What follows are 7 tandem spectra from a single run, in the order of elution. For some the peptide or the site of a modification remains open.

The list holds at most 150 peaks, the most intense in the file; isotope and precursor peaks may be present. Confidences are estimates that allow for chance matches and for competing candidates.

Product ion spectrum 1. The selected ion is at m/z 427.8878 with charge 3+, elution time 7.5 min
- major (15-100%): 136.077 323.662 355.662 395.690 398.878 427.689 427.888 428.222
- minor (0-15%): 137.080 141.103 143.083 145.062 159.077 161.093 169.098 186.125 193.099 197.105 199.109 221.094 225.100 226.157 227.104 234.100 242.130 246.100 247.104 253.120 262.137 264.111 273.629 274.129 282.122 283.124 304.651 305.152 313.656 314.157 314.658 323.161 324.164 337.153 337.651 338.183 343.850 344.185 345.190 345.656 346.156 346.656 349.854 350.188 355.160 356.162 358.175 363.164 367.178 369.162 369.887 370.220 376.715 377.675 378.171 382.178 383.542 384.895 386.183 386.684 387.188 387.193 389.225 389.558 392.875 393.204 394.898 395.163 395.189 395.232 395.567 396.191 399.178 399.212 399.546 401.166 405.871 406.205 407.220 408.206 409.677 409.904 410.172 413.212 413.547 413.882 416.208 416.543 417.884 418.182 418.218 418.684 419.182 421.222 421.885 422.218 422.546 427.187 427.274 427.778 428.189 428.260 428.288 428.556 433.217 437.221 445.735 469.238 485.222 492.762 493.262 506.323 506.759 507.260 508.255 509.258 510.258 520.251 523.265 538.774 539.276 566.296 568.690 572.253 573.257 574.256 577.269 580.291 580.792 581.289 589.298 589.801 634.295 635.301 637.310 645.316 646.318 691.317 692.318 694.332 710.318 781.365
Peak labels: {"253.120": "y2", "523.265": "y5", "262.137": "y5^2", "580.291": "y6", "637.310": "y7", "694.332": "y8", "781.365": "y9", "469.238": "y10^2", "398.878": "y12^3", "437.221": "b10^2", "382.178": "y9-H2O^2", "538.774": "y11-NH3^2", "589.298": "y12-NH3^2", "506.759": "b11-NH3^2", "161.093": "a2", "421.885": "p-H2O^3", "427.888": "p^3", "399.212": "y12^3 13C", "399.546": "y12^3 13C2", "422.218": "p-H2O^3 13C", "428.222": "p^3 13C", "428.556": "p^3 13C2", "507.260": "b11-NH3^2 13C", "539.276": "y11-NH3^2 13C", "581.289": "y6 13C", "589.801": "y12-NH3^2 13C"}
What it could be:
* STRRSGGGGGRFS	90%

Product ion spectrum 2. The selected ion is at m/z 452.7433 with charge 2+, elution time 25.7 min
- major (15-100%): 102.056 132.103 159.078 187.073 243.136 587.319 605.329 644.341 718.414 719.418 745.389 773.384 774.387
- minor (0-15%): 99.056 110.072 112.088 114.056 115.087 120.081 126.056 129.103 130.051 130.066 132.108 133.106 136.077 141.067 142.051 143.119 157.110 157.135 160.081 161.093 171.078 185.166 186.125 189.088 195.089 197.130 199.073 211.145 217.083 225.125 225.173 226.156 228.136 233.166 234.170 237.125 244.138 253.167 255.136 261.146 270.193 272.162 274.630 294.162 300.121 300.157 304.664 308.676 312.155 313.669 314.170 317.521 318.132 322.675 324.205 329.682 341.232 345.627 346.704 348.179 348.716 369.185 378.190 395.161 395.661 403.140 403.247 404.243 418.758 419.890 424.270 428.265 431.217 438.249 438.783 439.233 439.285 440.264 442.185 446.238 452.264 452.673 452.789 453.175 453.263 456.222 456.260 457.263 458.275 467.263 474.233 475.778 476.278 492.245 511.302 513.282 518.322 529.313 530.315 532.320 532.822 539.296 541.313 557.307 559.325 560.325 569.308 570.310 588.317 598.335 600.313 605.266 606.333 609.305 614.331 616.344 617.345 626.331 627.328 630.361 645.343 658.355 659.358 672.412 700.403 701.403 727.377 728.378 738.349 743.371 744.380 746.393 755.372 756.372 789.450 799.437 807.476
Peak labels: {"132.103": "y1", "261.146": "y2", "348.179": "y3", "605.329": "y5", "718.414": "y6", "789.450": "y7", "187.073": "b2", "300.157": "b3", "456.260": "b4", "557.307": "b5", "644.341": "b6", "322.675": "b6^2", "773.384": "b7", "243.136": "y2-H2O", "431.217": "y4-H2O", "587.319": "y5-H2O", "294.162": "y5-H2O^2", "700.403": "y6-H2O", "438.249": "b4-H2O", "439.233": "b4-NH3", "539.296": "b5-H2O", "626.331": "b6-H2O", "313.669": "b6-H2O^2", "755.372": "b7-H2O", "378.190": "b7-H2O^2", "159.078": "a2", "272.162": "a3", "428.265": "a4", "529.313": "a5", "616.344": "a6", "745.389": "a7", "161.093": "internal TS-CO", "171.078": "internal TS-H2O", "189.088": "internal TS", "199.073": "internal SE-H2O", "217.083": "internal SE", "270.193": "internal IR", "300.121": "internal TSE-H2O", "318.132": "internal TSE", "341.232": "internal AIR", "458.275": "internal IRTS", "474.233": "internal RTSE", "102.056": "immonium E", "112.088": "immonium R-NH3", "133.106": "y1 13C", "160.081": "a2 13C", "244.138": "y2-H2O 13C", "314.170": "b6-H2O^2 13C", "457.263": "b4 13C", "530.315": "a5 13C", "588.317": "y5-H2O 13C", "606.333": "y5 13C", "617.345": "a6 13C", "645.343": "b6 13C", "701.403": "y6-H2O 13C", "719.418": "y6 13C", "746.393": "a7 13C", "756.372": "b7-H2O 13C", "774.387": "b7 13C"}
What it could be:
* DAIRTSEI	99%

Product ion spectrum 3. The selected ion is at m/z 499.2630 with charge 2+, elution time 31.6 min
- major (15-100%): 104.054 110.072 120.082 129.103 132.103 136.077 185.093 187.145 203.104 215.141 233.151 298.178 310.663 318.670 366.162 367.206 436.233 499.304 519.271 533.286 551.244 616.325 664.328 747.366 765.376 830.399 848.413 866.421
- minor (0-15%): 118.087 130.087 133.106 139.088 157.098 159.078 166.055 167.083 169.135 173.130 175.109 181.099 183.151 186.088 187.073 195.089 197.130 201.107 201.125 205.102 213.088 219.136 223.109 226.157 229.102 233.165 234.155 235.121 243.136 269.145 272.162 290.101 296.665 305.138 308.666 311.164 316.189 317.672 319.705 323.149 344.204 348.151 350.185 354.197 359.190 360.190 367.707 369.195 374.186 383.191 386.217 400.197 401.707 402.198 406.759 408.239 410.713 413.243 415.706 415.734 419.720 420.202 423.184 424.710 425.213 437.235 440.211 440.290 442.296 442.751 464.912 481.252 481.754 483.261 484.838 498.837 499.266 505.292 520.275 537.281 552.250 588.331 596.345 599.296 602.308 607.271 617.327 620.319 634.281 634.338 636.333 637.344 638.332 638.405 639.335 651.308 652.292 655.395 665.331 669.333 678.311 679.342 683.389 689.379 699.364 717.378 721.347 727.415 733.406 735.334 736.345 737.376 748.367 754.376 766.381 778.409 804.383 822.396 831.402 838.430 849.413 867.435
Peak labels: {"132.103": "y1", "233.151": "y2", "229.102": "b2", "366.162": "b3", "423.184": "b4", "551.244": "b5", "664.328": "b6", "765.376": "b7", "383.191": "b7^2", "866.421": "b8", "215.141": "y2-H2O", "316.189": "y3-H2O", "348.151": "b3-H2O", "747.366": "b7-H2O", "374.186": "b7-H2O^2", "848.413": "b8-H2O", "424.710": "b8-H2O^2", "201.107": "a2", "636.333": "a6", "737.376": "a7", "838.430": "a8", "499.266": "p^2", "175.109": "internal TT-CO", "185.093": "internal TT-H2O", "186.088": "internal GQ", "195.089": "internal HG", "203.104": "internal TT", "235.121": "internal PH", "323.149": "internal HGQ", "420.202": "internal PHGQ", "436.233": "internal HGQL", "533.286": "internal PHGQL", "634.338": "internal PHGQLT", "104.054": "immonium M", "110.072": "immonium H", "133.106": "y1 13C", "234.155": "y2 13C", "425.213": "b8-H2O^2 13C", "437.235": "internal HGQL 13C", "552.250": "b5 13C", "665.331": "b6 13C", "748.367": "b7-H2O 13C", "766.381": "b7 13C", "849.413": "b8-H2O 13C"}
What it could be:
* MPHGQLTTI	99%

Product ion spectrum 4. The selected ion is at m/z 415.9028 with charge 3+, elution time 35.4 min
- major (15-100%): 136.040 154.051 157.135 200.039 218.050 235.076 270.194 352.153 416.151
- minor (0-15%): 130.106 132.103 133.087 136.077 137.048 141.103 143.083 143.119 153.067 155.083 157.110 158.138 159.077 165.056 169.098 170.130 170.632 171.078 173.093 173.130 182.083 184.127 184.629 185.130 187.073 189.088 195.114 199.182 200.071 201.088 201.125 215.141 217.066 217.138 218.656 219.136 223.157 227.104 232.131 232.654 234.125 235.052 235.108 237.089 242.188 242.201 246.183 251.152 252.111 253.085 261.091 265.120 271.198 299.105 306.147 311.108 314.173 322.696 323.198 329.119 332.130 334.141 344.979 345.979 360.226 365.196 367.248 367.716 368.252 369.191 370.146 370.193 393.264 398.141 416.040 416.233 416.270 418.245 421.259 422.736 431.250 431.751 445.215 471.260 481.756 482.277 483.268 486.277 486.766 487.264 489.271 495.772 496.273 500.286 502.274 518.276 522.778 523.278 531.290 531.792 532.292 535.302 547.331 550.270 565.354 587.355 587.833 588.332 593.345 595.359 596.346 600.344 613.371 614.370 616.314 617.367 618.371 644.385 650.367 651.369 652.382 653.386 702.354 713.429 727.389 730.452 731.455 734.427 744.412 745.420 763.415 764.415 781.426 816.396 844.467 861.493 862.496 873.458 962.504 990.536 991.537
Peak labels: {"246.183": "y2", "360.226": "y3", "489.271": "y4", "617.367": "y5", "730.452": "y6", "861.493": "y7", "431.250": "y7^2", "990.536": "y8", "495.772": "y8^2", "531.290": "y9^2", "587.833": "y10^2", "185.130": "b2", "471.260": "y4-H2O", "600.344": "y5-NH3", "713.429": "y6-NH3", "844.467": "y7-NH3", "422.736": "y7-NH3^2", "486.766": "y8-H2O^2", "522.778": "y9-NH3^2", "157.135": "a2", "158.138": "a2 13C", "431.751": "y7^2 13C", "487.264": "y8-H2O^2 13C", "496.273": "y8^2 13C", "523.278": "y9-NH3^2 13C", "531.792": "y9^2 13C", "532.292": "y9^2 13C2", "588.332": "y10^2 13C", "618.371": "y5 13C", "731.455": "y6 13C", "862.496": "y7 13C", "991.537": "y8 13C"}
What it could be:
* ALAEMLKENKV	90%

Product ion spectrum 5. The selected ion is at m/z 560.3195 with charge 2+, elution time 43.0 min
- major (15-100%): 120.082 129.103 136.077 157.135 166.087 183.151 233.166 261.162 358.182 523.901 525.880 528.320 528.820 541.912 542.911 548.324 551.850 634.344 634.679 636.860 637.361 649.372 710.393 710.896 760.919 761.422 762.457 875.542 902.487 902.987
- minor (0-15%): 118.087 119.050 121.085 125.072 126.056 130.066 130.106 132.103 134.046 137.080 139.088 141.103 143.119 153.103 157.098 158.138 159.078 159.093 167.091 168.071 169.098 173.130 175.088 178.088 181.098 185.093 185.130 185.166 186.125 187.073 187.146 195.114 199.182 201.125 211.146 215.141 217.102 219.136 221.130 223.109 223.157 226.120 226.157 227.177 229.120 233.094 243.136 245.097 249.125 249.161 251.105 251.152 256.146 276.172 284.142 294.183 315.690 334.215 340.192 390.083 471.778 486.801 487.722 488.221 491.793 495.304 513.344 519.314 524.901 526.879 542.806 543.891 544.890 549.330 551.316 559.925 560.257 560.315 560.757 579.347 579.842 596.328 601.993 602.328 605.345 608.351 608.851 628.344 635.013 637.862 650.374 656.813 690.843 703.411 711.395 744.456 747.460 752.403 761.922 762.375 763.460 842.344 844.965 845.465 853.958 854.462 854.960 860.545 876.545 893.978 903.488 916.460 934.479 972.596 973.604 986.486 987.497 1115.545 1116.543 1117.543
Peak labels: {"132.103": "y1", "548.324": "y4", "649.372": "y5", "762.457": "y6", "875.542": "y7", "972.596": "y8", "486.801": "y8^2", "245.097": "b2", "358.182": "b3", "181.098": "b2-CH4SO", "294.183": "b3-CH4SO", "217.102": "a2", "528.320": "p-CH4SO^2", "551.316": "p-H2O^2", "136.077": "immonium Y", "137.080": "immonium Y 13C", "528.820": "p-CH4SO^2 13C", "549.330": "y4 13C", "650.374": "y5 13C", "763.460": "y6 13C", "876.545": "y7 13C", "973.604": "y8 13C"}
What it could be:
* M(+15.99)PLLTPRYI	99%

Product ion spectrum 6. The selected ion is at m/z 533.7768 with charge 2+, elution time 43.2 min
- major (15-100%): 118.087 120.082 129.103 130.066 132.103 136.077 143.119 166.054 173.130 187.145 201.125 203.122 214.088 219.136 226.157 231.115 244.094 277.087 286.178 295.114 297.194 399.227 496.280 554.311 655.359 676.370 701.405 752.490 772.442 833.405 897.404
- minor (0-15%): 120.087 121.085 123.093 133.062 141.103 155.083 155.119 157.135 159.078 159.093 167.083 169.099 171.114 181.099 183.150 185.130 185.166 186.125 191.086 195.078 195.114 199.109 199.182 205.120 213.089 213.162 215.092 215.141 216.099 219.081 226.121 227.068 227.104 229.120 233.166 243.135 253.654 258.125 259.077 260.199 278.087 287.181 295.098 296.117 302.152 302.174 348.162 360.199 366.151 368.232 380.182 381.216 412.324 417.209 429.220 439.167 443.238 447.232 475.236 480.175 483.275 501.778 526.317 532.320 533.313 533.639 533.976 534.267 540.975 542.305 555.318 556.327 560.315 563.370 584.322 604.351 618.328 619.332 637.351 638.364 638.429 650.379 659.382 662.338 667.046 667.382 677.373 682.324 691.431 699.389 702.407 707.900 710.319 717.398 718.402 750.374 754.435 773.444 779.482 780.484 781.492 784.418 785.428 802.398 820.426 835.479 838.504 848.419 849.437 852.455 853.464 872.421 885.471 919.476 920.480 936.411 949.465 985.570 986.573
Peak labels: {"118.087": "y1", "219.136": "y2", "604.351": "y5", "701.405": "y6", "772.442": "y7", "919.476": "y8", "295.114": "b2", "366.151": "b3", "662.338": "b6", "848.419": "b7", "949.465": "b8", "475.236": "b8^2", "201.125": "y2-H2O", "754.435": "y7-H2O", "231.115": "b2-CH4SO", "302.152": "b3-CH4SO", "784.418": "b7-CH4SO", "885.471": "b8-CH4SO", "820.426": "a7", "501.778": "p-CH4SO^2", "297.194": "internal APK", "368.232": "internal APKA", "483.275": "internal PKAW", "584.322": "internal PKAWT", "120.082": "immonium F", "159.093": "immonium W", "121.085": "immonium F 13C", "296.117": "b2 13C", "702.407": "y6 13C", "773.444": "y7 13C", "785.428": "b7-CH4SO 13C", "920.480": "y8 13C"}
What it could be:
* FM(+15.99)APKAWTV	99%

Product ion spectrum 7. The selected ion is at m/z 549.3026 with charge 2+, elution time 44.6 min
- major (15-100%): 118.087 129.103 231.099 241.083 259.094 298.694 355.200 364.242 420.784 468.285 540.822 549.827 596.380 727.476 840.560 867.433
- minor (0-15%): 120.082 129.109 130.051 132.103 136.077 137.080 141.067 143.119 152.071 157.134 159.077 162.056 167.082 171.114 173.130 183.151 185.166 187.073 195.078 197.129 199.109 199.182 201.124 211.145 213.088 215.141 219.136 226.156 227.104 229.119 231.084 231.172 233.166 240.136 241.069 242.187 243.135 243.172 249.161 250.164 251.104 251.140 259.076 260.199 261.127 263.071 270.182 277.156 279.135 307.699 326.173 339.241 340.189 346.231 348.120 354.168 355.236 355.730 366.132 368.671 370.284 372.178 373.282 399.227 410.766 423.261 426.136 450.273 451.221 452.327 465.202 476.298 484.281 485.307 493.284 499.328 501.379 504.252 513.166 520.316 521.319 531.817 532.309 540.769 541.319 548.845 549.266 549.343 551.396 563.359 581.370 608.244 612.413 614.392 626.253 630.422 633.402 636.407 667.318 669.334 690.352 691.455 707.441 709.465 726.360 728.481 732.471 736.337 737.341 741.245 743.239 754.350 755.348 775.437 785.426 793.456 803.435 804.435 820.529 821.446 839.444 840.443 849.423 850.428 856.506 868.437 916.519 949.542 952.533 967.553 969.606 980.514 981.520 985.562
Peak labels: {"118.087": "y1", "231.172": "y2", "242.187": "b2", "504.252": "b4", "667.318": "b5", "754.350": "b6", "867.433": "b7", "980.514": "b8", "690.352": "b6-CH4SO", "736.337": "b6-H2O", "368.671": "b6-H2O^2", "803.435": "b7-CH4SO", "849.423": "b7-H2O", "916.519": "b8-CH4SO", "839.444": "a7", "136.077": "immonium Y", "137.080": "immonium Y 13C", "737.341": "b6-H2O 13C", "755.348": "b6 13C", "804.435": "b7-CH4SO 13C", "840.443": "a7 13C", "850.428": "b7-H2O 13C", "868.437": "b7 13C", "981.520": "b8 13C"}
What it could be:
* KLM(+15.99)DYSLLV	45%
* KIM(+15.99)DYSLLV	45%

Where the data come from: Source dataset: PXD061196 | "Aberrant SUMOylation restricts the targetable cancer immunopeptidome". Sample species: Homo sapiens. The sample: strain: Karpas-1106P; material: cells (cell line); health: primary mediastinal large B-cell lymphoma; extract: HLA class-I bound peptides (W6/32 immunopurification). These are peptides measured without any protease digest. The mass spectrometer used was Q Exactive, with HCD as the fragmentation method.